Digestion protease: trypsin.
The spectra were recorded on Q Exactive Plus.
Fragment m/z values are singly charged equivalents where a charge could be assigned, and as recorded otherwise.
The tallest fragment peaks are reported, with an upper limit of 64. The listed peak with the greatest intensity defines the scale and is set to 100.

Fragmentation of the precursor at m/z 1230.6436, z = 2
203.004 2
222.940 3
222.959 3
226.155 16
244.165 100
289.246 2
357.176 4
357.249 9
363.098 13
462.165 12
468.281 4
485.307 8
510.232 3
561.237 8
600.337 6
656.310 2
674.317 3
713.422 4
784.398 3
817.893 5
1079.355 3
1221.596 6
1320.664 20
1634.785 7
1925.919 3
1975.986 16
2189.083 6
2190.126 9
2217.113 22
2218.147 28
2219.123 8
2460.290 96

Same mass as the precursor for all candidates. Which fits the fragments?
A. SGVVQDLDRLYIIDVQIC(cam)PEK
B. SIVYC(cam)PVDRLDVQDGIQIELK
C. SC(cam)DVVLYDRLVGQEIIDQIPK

Chosen: C (SC(cam)DVVLYDRLVGQEIIDQIPK).

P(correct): 99%
Peak identities: y2-H2O 226.155, y2 244.165, internal IDQ 357.176, y3 357.249, b3 363.098, b4 462.165, y4-NH3 468.281, y4 485.307, b5 561.237, y5 600.337, b6-H2O 656.310, b6 674.317, y6 713.422, b14^2 817.893, b10 1221.596, b11 1320.664, b14 1634.785, b17 1975.986, b19 2217.113, precursor 2460.290